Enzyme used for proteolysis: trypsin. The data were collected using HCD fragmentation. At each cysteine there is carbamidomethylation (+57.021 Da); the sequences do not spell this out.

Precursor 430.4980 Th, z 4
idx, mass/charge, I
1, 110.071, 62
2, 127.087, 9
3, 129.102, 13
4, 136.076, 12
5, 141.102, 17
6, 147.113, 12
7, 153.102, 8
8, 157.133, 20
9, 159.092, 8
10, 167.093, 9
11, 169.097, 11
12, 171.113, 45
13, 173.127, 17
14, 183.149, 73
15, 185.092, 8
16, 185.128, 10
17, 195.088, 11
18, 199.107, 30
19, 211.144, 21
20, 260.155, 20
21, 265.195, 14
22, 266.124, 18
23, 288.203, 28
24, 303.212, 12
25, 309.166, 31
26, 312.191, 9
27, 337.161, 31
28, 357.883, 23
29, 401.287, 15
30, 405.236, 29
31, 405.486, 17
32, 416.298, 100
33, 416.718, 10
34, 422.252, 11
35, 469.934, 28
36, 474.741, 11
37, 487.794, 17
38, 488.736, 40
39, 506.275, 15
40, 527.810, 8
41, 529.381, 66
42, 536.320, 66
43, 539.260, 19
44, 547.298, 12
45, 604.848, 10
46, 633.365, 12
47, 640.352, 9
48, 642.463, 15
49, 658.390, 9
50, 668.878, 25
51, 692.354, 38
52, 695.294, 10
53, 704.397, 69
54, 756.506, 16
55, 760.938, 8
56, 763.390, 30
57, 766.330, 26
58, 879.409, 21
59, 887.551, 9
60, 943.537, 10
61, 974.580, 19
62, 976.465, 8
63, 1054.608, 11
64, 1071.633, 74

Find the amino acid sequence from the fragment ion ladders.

For precursor m/z 430.4980 and charge 4+: neutral mass 1717.963 Da.

y ladder from the C-terminus, baseline water + proton = 19.018:
y1 147.113: +128.095 = K
y2 303.212: +156.099 = R
y3 416.298: +113.086 = L/I
y4 529.381: +113.083 = L/I
y5 642.463: +113.082 = L/I
y6 756.506: +114.043 = N
y7 887.551: +131.045 = M
y8 974.580: +87.029 = S
y9 1071.633: +97.053 = P
Last y ion to whole peptide (MH+): 647.34 = a gap, not read here

Series: b; read from: N-terminus; start: a proton (1.007):
b2 199.107: +198.100 = a gap (could be P + T, in either order)
b3 312.191: +113.084 = L/I

Joining the ladders at b 312.191 and y 1071.633: 336.15 = a gap, not read here

So far the sequence reads (198.100 Da)L(336.15 Da)PSMNLLLRK, with masses in place of the unread parts. Any L could be I.

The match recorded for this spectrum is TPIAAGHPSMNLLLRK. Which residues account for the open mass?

Gap 198.100 -> TP (198.100)
Gap 336.15 -> AAGH (336.155)
Total: 1717.966 Da calculated, 1717.963 Da from the precursor.

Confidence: 99%
What each peak is:
110.071	immonium H
129.102	y1-H2O
147.113	y1
157.133	int. IA-CO
167.093	int. GH-CO
171.113	a2
183.149	int. PI-CO
185.092	int. PS
185.128	int. IA
195.088	int. GH
199.107	b2
211.144	int. PI
265.195	y4++
266.124	int. AGH
303.212	y2
312.191	b3
337.161	int. AAGH
357.883	y9+++
405.236	y15++++
405.486	y15++++ isotope
416.298	y3
416.718	b9++
469.934	y13+++
487.794	y8++
527.810	y9-NH3++
529.381	y4
536.320	y9++
539.260	b11++
547.298	int. PIAAGH
604.848	y10++
633.365	y11++
642.463	y5
668.878	y12++
704.397	y13++
756.506	y6
760.938	y14++
887.551	y7
974.580	y8
1054.608	y9-NH3
1071.633	y9